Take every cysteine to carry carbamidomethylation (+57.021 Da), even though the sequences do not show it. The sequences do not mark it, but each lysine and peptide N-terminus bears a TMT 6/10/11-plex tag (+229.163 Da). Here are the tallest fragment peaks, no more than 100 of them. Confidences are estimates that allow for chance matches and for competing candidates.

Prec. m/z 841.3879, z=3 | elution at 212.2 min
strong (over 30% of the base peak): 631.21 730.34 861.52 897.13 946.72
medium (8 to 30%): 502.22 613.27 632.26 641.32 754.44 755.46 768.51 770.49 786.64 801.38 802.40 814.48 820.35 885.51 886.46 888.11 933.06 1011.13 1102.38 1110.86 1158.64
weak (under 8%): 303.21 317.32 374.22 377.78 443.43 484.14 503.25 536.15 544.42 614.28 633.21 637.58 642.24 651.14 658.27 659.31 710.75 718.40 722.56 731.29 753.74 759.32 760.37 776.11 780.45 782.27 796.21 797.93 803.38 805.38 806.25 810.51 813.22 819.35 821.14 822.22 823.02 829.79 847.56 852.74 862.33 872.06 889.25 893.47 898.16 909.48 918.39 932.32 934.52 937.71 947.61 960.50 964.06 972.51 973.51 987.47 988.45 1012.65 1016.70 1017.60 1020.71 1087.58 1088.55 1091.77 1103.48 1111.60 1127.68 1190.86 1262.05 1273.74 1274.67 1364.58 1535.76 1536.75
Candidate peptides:
#1 SPNIIMSDADM[Oxidation]DWAVEQAHF: 0.99
Molecular formula: C107[13C]4H165N26[15N]O36S2 | Bond coverage: 16 of 19 | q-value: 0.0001 | Source protein: Aldehyde dehydrogenase, mitochondrial (Aldh2, P11884) | Location: 292-311 | Taxon: Rattus norvegicus | Specificity: one end was not made by the enzyme | Residues whose order the peaks leave open: P2-I4, H19-F20
Marked peaks: {"303.21": "y2+", "317.32": "b1+", "374.22": "y3+", "502.22": "y4+", "503.25": "y4+ iso1", "613.27": "y5-H2O+", "631.21": "y5+", "632.26": "y5+ iso1", "641.32": "b4+", "642.24": "b4+ iso1", "718.40": "y12++", "730.34": "y6+", "731.29": "y6+ iso1", "754.44": "b5+", "755.46": "b5+ iso1", "768.51": "b12++", "801.38": "y7+", "802.40": "y7+ iso1", "819.35": "y14++", "861.52": "b13++", "885.51": "b6+", "886.46": "b6+ iso1", "888.11": "b14-H2O++", "897.13": "b14++", "946.72": "b15++", "972.51": "b7+", "973.51": "b7+ iso1", "987.47": "y8+", "988.45": "y8+ iso1", "1011.13": "b16++", "1087.58": "b8+", "1088.55": "b8+ iso1", "1102.38": "y9+", "1110.86": "b18++", "1158.64": "b9+", "1273.74": "b10+", "1274.67": "b10+ iso1", "1364.58": "y11+", "1535.76": "b12+", "1536.75": "b12+ iso1"}

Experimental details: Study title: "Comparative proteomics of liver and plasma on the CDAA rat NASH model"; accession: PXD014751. Sample origin: Rattus norvegicus. Recorded for this sample: strain: Han Wistar (RjHan:WI); time: 12 weeks on diet; diet: CDAA and CSAA animals mixed in one TMT plex. enzyme=trypsin. How were the spectra acquired? On Orbitrap Fusion Lumos, using CID. Fragment m/z values are accurate only to about 0.5.